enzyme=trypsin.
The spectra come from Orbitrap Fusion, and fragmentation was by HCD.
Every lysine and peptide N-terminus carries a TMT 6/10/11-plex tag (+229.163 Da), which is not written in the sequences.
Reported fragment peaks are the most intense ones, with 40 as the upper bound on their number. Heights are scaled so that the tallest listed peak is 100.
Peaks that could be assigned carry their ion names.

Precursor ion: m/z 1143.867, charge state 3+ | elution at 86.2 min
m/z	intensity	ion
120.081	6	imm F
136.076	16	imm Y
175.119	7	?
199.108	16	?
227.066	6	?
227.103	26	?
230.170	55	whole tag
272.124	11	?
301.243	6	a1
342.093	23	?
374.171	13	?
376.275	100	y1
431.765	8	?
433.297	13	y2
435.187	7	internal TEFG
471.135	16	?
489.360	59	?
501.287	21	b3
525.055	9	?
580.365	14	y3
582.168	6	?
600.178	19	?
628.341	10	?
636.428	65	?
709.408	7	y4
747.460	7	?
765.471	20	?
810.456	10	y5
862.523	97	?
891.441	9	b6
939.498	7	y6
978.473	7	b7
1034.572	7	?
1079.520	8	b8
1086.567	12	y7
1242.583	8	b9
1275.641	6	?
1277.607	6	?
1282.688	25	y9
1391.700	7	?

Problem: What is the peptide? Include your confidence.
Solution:
* VGDFNESTYYM(ox)EGNTGHPVFETEFGK | 98%